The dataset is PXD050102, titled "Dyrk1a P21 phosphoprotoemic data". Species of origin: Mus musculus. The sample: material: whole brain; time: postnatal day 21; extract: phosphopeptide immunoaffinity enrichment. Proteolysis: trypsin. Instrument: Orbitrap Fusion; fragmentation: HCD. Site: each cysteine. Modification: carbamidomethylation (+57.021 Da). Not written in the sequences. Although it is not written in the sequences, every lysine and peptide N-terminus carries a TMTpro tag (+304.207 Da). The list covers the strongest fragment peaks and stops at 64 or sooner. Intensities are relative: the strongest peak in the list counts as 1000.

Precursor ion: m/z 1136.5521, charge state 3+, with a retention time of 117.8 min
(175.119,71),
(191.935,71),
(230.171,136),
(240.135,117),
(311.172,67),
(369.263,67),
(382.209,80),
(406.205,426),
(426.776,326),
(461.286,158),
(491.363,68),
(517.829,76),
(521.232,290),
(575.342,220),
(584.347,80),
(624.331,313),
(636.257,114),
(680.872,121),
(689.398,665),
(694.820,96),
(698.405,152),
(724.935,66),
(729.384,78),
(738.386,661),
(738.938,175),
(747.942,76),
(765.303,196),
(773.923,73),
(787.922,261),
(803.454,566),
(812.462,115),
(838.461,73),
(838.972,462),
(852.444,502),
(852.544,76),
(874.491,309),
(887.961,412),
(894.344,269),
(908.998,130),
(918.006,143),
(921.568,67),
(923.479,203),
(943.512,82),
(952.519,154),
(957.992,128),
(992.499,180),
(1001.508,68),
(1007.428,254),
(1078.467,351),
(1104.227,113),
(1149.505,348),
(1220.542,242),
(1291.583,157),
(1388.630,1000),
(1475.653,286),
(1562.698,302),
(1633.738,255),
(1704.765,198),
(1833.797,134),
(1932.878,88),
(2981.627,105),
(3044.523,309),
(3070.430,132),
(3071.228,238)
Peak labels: 175.119 is y1 | 406.205 is y4 | 521.232 is y5 | 636.257 is y6 | 765.303 is y7 | 894.344 is y8 | 1007.428 is y9 | 1078.467 is y10 | 1149.505 is y11 | 1220.542 is y12 | 1291.583 is y13 | 1388.630 is y14 | 694.820 is y14++ | 1475.653 is y15 | 1562.698 is y16 | 1633.738 is y17 | 1704.765 is y18 | 1833.797 is y19 | 1932.878 is y20 | 369.263 is b1++ | 852.544 is b2 | 426.776 is b2++ | 624.331 is b5++ | 680.872 is b6++ | 738.386 is b7++ | 787.922 is b8++ | 852.444 is b9++ | 887.961 is b10++ | 923.479 is b11++ | 921.568 is b3-H3PO4 | 461.286 is b3-H3PO4++ | 517.829 is b4-H3PO4++ | 575.342 is b5-H3PO4++ | 689.398 is b7-H3PO4++ | 729.384 is b7-H2O++ | 738.938 is b8-H3PO4++ | 803.454 is b9-H3PO4++ | 838.972 is b10-H3PO4++ | 874.491 is b11-H3PO4++ | 918.006 is b12-H3PO4++ | 957.992 is b12-H2O++ | 1001.508 is b13-H2O++ | 240.135 is internal PAA | 311.172 is internal PAAA | 382.209 is internal PAAAA
Peptide: KDS[+79.9663]LDLDVEAASSPAAAALEEDDSSGR
Conf.: 99%
Modified residues: phosphorylation on S3
Chemical formula: C126[13C]14H230N33[15N]4O58P
Theoretical neutral mass: 3406.6274 Da
Intensity explained: 83%
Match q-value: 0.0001
Taxon: Mus musculus
Observed mass: 3406.634 Da
Order taken from the database: S3-D5, S24-G26